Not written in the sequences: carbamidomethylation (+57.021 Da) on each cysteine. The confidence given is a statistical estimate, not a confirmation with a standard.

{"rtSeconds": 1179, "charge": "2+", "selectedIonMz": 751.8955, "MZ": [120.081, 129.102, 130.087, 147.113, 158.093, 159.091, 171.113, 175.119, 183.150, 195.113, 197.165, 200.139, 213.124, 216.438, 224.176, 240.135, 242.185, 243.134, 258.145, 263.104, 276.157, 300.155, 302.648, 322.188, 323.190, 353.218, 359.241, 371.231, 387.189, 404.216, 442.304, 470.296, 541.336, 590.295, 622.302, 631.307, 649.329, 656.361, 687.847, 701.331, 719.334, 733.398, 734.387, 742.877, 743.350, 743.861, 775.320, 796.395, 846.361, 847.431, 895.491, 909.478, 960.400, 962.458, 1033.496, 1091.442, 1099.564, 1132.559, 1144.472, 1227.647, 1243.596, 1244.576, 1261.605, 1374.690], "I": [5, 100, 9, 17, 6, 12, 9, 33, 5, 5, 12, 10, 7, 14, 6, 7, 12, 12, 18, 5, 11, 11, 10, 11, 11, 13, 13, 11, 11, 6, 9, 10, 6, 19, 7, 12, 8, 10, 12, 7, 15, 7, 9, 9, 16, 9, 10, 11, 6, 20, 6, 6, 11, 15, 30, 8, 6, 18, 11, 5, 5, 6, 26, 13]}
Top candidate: KLEVADKEWQEK
Confidence in the match: 99%
Runners-up: none
Molecular formula: C67H107N17O22
Theoretical neutral mass: 1501.7777 Da
Share of listed intensity explained: 65%
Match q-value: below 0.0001
From protein: Hsp90 chaperone protein kinase-targeting subunit (EmuJ_000920400, A0A068YH70)
Protein positions: 87-98
Precursor neutral mass: 1501.776 Da
Interpreted peaks: y1-H2O+ at 129.102, y8+ at 1033.496, y10+ at 1261.605, y6+ at 847.431, y4+ at 590.295, y2-H2O+ at 258.145, y9+ at 1132.559, y1+ at 147.113, y5+ at 719.334, y7+ at 962.458, y11+ at 1374.690, b3-H2O+ at 353.218, b2+ at 242.185, y11++ at 687.847, imm. W at 159.091, y10++ at 631.307, internal LE at 243.134, internal EVA at 300.155, y2+ at 276.157, y3-NH3+ at 387.189, b3+ at 371.231, b4+ at 470.296, b6+ at 656.361, y1-NH3+ at 130.087, internal VA at 171.113, a4+ at 442.304, y5-H2O+ at 701.331, y10-H2O++ at 622.302, b8-H2O+ at 895.491, y3+ at 404.216, b5+ at 541.336, b9+ at 1099.564, b2-H2O+ at 224.176, y10-NH3+ at 1244.576, b10+ at 1227.647, y10-H2O+ at 1243.596

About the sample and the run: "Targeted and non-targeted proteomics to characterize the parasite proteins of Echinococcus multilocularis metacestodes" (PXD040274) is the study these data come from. The sample derives from Echinococcus multilocularis. Sample conditions: material: metacestode vesicle tissue; method: nanoLC C18, Q Exactive, data-dependent label-free. Proteolytic enzyme: trypsin. Fragmentation | HCD.